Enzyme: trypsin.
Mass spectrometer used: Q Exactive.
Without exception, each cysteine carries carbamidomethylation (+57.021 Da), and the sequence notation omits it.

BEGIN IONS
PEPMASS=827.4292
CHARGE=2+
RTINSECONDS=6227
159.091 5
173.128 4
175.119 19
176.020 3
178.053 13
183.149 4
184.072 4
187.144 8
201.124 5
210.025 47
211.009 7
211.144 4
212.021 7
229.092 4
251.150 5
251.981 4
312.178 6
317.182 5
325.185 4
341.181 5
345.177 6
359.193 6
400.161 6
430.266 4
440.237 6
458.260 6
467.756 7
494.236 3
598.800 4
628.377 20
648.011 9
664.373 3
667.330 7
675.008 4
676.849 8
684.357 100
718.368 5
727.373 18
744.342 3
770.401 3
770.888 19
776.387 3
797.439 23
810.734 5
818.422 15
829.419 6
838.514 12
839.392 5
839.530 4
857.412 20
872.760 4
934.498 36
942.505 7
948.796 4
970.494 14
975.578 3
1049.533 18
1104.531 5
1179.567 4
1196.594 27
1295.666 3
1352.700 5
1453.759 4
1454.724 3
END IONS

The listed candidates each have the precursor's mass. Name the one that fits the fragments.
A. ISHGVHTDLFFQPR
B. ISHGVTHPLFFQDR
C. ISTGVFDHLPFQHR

Candidate C.

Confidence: near certain, 99%
Fragment matches:
173.128: a2+
175.119: y1+
183.149: internal LP-CO
201.124: b2+
211.144: internal LP
251.150: internal HL
312.178: y2+
341.181: b4-H2O+
345.177: internal STGV
359.193: b4+
400.161: internal FDH
430.266: a5+
440.237: y3+
458.260: b5+
467.756: y7++
598.800: y9++
667.330: y5-NH3+
676.849: y11++
684.357: y5+
718.368: y12-H2O++
727.373: y12++
770.888: y13++
797.439: y6+
818.422: precursor-H2O++
829.419: a8+
839.392: b8-H2O+
857.412: b8+
934.498: y7+
942.505: a9+
970.494: b9+
1049.533: y8+
1179.567: y9-NH3+
1196.594: y9+
1295.666: y10+
1352.700: y11+
1453.759: y12+